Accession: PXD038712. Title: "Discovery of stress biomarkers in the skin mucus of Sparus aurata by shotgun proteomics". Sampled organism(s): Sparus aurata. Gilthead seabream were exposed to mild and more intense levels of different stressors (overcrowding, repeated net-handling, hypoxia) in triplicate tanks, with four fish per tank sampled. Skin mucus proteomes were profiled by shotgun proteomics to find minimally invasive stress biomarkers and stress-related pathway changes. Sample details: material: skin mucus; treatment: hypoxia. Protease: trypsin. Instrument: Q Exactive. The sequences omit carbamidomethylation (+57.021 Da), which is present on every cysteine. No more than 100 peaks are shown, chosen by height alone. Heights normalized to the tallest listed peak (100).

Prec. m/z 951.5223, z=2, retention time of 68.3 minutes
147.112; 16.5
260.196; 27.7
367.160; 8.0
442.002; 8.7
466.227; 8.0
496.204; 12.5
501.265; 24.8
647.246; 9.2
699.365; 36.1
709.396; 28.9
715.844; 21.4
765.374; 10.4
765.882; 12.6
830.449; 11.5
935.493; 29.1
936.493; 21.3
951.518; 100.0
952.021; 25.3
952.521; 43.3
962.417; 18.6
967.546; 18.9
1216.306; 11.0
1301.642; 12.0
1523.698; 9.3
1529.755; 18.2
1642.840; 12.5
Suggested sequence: LENRPVPEPGPDEVLLK
Confidence: very strong, 99%
Alternatives: n/a
Modifications: none | Molecular formula: C85H140N22O27 | Precursor error: +2.2 ppm | Explained intensity: 77% | Backbone bonds with an ion: 8 of 16 | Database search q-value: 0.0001 | Source protein: Sorbitol dehydrogenase (SORD, A0A671VAM2) | Taxon: Sparus aurata | Residues the ladder does not order: L1-E2, N3-V6, P7-E8, P9-D12
Marked peaks:
ion	m/z
y1	147.11
y2	260.20
PGPD internal	367.16
PGPDE internal	496.20
b6	709.40
b13++	715.84
b14++	765.37
b14++ M+1	765.88
y15++	830.45
b8	935.49
b8 M+1	936.49
precursor++	951.52
precursor++ M+1	952.02
precursor++ M+2	952.52
y9	967.55
b12	1301.64
b14	1529.76
b15	1642.84